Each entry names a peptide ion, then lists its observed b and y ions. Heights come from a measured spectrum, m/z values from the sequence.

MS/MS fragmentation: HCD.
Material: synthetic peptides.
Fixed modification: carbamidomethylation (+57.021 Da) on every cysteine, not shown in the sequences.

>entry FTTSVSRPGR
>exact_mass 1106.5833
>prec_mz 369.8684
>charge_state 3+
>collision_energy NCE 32
- (165.100,2) y3++
- (175.119,68) y1+
- (232.140,2) y2+
- (243.151,5) y4++
- (249.123,6) b2+
- (286.667,7) y5++
- (329.193,40) y3+
- (336.201,12) y6++
- (379.717,38) y7++
- (430.241,100) y8++
- (480.765,90) y9++
- (485.294,13) y4+
- (572.326,13) y5+
- (671.395,5) y6+
- (758.427,9) y7+
//

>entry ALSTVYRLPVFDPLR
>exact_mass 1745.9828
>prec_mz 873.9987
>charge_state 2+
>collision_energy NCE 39
- (175.119,28) y1+
- (185.128,5) b2+
- (272.160,2) b3+
- (288.203,1) y2+
- (373.208,1) b4+
- (385.256,100) y3+
- (472.277,2) b5+
- (500.283,1) y4+
- (501.293,1) b9++
- (635.340,1) b6+
- (638.364,1) y10++
- (647.351,1) y5+
- (687.898,1) y11++
- (730.401,1) b13++
- (738.422,1) y12++
- (746.420,1) y6+
- (781.938,1) y13++
- (791.441,5) b7+
- (843.472,7) y7+
- (904.525,2) b8+
- (956.556,3) y8+
- (1001.578,1) b9+
- (1100.646,1) b10+
- (1247.715,1) b11+
- (1362.742,36) b12+
- (1459.794,1) b13+
- (1572.878,1) b14+
//

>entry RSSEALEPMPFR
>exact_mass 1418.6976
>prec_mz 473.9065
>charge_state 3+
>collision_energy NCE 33
- (175.119,17) y1+
- (210.124,4) y3++
- (230.611,1) b4++
- (266.130,1) b5++
- (322.187,3) y2+
- (322.672,1) b6++
- (324.170,13) y5++
- (331.172,1) b3+
- (387.193,1) b7++
- (419.240,69) y3+
- (460.215,25) b4+
- (531.252,80) b5+
- (550.281,12) y4+
- (644.336,55) b6+
- (647.333,100) y5+
- (773.379,31) b7+
- (776.376,5) y6+
- (889.460,1) y7+
//